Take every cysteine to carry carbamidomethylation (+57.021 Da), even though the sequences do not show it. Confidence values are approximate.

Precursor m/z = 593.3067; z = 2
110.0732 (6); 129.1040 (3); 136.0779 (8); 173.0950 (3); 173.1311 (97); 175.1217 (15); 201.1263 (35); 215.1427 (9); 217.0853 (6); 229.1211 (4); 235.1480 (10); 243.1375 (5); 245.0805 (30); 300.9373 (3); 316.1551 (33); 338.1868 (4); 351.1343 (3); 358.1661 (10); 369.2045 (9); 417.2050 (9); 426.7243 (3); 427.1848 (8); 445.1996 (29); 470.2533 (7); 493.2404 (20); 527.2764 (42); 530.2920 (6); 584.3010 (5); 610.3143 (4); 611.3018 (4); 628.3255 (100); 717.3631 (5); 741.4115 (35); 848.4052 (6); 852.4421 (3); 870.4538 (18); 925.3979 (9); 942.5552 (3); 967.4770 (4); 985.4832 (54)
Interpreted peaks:
m/z 175.1217: y1+ +R
m/z 369.2045: y3+ +GH
m/z 470.2533: y4+ +T
m/z 527.2764: y5+ +G
m/z 628.3255: y6+ +T
m/z 741.4115: y7+ +I
m/z 870.4538: y8+ +E
m/z 985.4832: y9+ +D
m/z 493.2404: y9++
m/z 201.1263: b2+ +SL
m/z 316.1551: b3+ +D
m/z 445.1996: b4+ +E
m/z 610.3143: y6-H2O+
m/z 611.3018: y6-NH3+
m/z 852.4421: y8-H2O+
m/z 426.7243: y8-H2O++
m/z 967.4770: y9-H2O+
m/z 427.1848: b4-H2O+
m/z 173.1311: a2+
m/z 417.2050: a4+
m/z 584.3010: precursor-H2O++
m/z 215.1427: internal IT
m/z 217.0853: internal DE-CO
m/z 229.1211: internal LD
m/z 243.1375: internal EI
m/z 245.0805: internal DE
m/z 358.1661: internal LDE
m/z 110.0732: imm(H)
Candidate peptides:
- SLDEITGTGHR (0.99)
PTMs: none
Precursor mass error: +17.1 ppm
Bond coverage: 8 of 10
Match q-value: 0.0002
Organism: Brochothrix thermosphacta
Observed mass: 1184.599 Da
Residues whose order the peaks leave open: S1-L2, G9-H10

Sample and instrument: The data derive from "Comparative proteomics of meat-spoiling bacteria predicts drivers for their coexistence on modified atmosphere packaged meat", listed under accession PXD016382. Digestion protease: trypsin. MS instrument: Q Exactive HF-X | fragmentation: HCD.